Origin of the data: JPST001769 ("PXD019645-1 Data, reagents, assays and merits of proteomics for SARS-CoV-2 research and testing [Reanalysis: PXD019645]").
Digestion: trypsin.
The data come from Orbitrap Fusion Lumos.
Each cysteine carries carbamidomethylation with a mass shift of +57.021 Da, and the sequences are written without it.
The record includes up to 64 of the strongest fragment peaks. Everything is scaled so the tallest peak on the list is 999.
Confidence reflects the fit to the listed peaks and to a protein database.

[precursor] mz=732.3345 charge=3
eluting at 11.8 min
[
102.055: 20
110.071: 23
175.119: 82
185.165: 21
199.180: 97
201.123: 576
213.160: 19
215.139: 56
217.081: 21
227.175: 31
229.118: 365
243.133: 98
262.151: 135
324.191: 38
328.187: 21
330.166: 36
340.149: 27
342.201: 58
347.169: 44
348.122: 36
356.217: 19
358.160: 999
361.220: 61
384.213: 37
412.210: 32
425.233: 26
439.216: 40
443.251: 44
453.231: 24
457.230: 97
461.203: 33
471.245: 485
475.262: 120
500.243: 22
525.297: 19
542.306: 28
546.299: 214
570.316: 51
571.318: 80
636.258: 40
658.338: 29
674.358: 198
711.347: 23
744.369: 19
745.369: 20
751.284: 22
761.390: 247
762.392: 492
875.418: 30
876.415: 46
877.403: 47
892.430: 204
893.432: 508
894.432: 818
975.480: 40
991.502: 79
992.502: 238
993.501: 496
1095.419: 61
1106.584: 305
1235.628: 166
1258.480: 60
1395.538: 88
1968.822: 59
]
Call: LLSEMLLHYSQEDSSDGDR (0.90)
Modified residues: none; Molecular formula: C91H143N25O36S; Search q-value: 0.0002; Precursor neutral mass: 2193.982 Da
What each peak is: {"102.055": "immonium E", "110.071": "immonium H", "175.119": "y1", "199.180": "a2", "227.175": "b2", "347.169": "y3", "443.251": "b4", "636.258": "y6", "658.338": "b11++", "751.284": "y7", "1095.419": "y10", "1258.480": "y11", "1395.538": "y12", "1968.822": "y17"}